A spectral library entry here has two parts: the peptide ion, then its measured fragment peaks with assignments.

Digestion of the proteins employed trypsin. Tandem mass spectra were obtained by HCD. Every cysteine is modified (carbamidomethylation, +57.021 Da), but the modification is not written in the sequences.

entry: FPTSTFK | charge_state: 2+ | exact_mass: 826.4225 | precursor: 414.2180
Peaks
147.112	30 y1
149.074	15
155.118	4
158.092	3
171.076	3
171.112	18 internal-PT-CO
175.119	28
181.098	4 internal-PT-H2O
183.113	3
183.149	4
187.106	4
187.144	3
199.107	15 internal-PT
200.138	15
217.133	14 a2
242.150	5
243.078	5
245.129	6 b2
250.118	3
260.106	4
268.129	3
272.125	14 internal-TST-H2O
288.204	4
290.135	5 internal-TST
292.137	3
294.181	23 y2
304.162	3
305.160	4
318.145	3
339.164	4
340.684	74 y6²⁺
349.205	10
351.171	4
369.177	11
384.184	5
387.187	6 internal-PTST
395.231	19 y3
396.171	3
401.215	4
419.199	6
429.213	3
436.233	12
474.264	8
482.259	34 y4
488.247	4
506.260	6 a5
516.246	3 b5-H2O
534.257	4 b5
565.302	3 y5-H2O
567.271	56
572.343	5
583.308	100 y5
585.303	4
587.351	27
593.295	16
601.330	27
618.334	5
662.358	6
678.299	23
680.362	79 y6
695.327	34
698.364	4
715.409	12
822.878	4
Assignment confidence: firm

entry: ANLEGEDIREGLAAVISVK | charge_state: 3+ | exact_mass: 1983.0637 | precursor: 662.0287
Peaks
141.065	17
147.113	18 y1
158.092	7 a2
159.113	3
169.061	24 b2-NH3
183.112	2 internal-IS-H2O
186.087	88 b2
200.139	10 internal-NL-CO
201.123	4 internal-IS
215.139	10 y4-NH3²⁺
228.134	4 internal-NL
243.134	7 internal-LE
246.181	12 y2
254.150	37
271.177	5 a3
282.145	5 b3-NH3
282.181	5
299.171	14 b3
320.162	3
333.213	31 y3
340.151	6
365.183	3
383.192	15
446.296	13 y4
506.757	6
535.758	2
545.367	7 y5
556.293	4
571.279	9
571.850	4 y11²⁺
616.405	6 y6
621.315	4
628.393	51 y12²⁺
677.351	3
685.903	11 y13²⁺
687.440	8 y7
700.318	2
750.429	7 y14²⁺
751.423	3
770.425	3 y15-NH3²⁺
778.935	100 y15²⁺
810.486	5
834.450	14 y16-H2O²⁺
834.951	16 y16-NH3²⁺
843.457	57 y16²⁺
857.543	5 y9
899.999	40 y17²⁺
941.472	6
962.504	4
986.590	3 y10
1010.600	5
1012.499	13
1111.576	14
1113.566	6
1141.548	9
1224.657	6
1225.673	6
1240.615	8
1254.643	7
1326.722	3
1353.707	9
1410.752	4
1422.699	5
1440.733	2
Assignment confidence: firm

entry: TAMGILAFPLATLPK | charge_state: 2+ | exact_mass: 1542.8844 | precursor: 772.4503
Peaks
143.118	8
145.097	36 a2
173.092	51 b2
183.149	13 internal-PL-CO
189.069	19 internal-MG
197.128	8
203.084	8 internal-AM
211.144	15 internal-PL
226.154	8 y2-H2O
241.155	16
244.166	53 y2
254.150	10
259.110	9
260.106	11 internal-AMG
268.164	9
274.159	12
282.181	27 internal-PLA
284.196	10 internal-GIL
302.153	26 internal-MGI
304.132	12 b3
325.187	15
328.167	8
343.144	28 b4-H2O
343.198	14
345.195	14
355.234	12 internal-GILA
357.250	18 y3
361.154	66 b4
365.218	42
373.191	14 internal-AMGI
383.228	23 internal-PLAT
385.189	7
415.234	9 internal-MGIL
429.216	9
438.270	8
446.242	32 a5
456.226	25 b5-H2O
458.294	23 y4
468.318	11
474.239	23 b5
478.303	31
486.272	8
496.313	25 internal-PLATL
512.287	11
529.334	19 y5
567.350	9
569.307	11 b6-H2O
583.323	15
601.335	8
613.368	11
615.391	10
625.371	19
640.345	10 b7-H2O
643.379	17
696.408	38
714.420	21
739.470	88 y7
809.489	16
827.508	8
886.539	78 y8
957.576	83 y9
1070.660	100 y10
1183.746	13 y11
1240.765	31 y12
Assignment confidence: firm

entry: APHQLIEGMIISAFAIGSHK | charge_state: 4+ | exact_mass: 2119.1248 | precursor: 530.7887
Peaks
161.074	6 internal-GM-CO
183.112	6 internal-IS-H2O
187.072	10 internal-EG
189.069	12 internal-GM
191.117	7 internal-AF-CO
199.180	24 internal-LI-CO
201.123	8 internal-IS
217.137	11 internal-MI-CO
219.113	7 internal-AF
225.098	3 internal-SH
227.175	8 internal-LI
235.119	16 internal-PH
245.133	4 internal-MI
251.642	12
254.149	9
260.155	20
266.125	18 internal-HQ
266.161	10 y2-H2O
282.120	7 internal-GSH
284.171	19 y2
288.145	12 b3-H2O
300.101	7 internal-EGM-H2O
302.152	11 internal-GMI
306.151	9
308.185	6
316.698	25
318.112	19 internal-EGM
323.181	3
361.199	8
363.176	16 internal-PHQ
371.204	7 y3
374.215	5
377.183	10 internal-SAFA
379.206	10 internal-HQL
385.190	10
410.214	9 y4-H2O
413.186	7
415.730	7 y8²⁺
428.224	45 y4
431.197	7 internal-IEGM
434.214	21 b4
459.245	23 y9²⁺
476.261	15 internal-PHQL
490.266	7
502.279	9
515.785	14 y10²⁺
519.303	12 a5
523.300	3 y5-H2O
541.308	39 y5
547.298	48 b5
572.326	8 y11²⁺
589.344	5 internal-PHQLI
612.346	40 y6
660.385	16 b6
759.413	43 y7
772.390	6
830.453	33 y8
846.448	21 b8
899.470	6 y9-H2O
917.482	100 y9
977.490	21 b9
1030.564	38 y10
1090.571	6 b10
1091.577	7 b10 M+1
Assignment confidence: firm

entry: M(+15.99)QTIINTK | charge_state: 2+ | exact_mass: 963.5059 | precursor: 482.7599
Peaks
143.081	9
143.118	94
146.853	7
147.112	49 y1
155.033	8
157.097	21
165.069	19
167.060	11
169.542	7
171.113	49
175.119	13
182.081	100
183.113	12
184.086	60
187.108	10
197.128	13
201.122	11
205.100	14
212.103	14 b2-CH4SO
215.139	25
217.080	12
228.134	80
235.144	14
244.165	47
248.161	67 y2
249.091	12
255.124	10
255.894	9
258.141	11
259.075	12 b2-NH3
272.179	23
276.102	12 b2
300.175	14
301.179	23
312.144	12
340.148	82
362.203	59 y3
365.694	12
450.761	16 precursor-CH4SO²⁺
451.260	17 precursor-CH4SO²⁺ M+1
452.193	19
475.287	41 y4
476.278	16
494.548	13
588.372	14 y5
589.359	13
689.421	55 y6
735.290	12
737.397	14
792.361	21
793.367	26
811.398	17
Assignment confidence: firm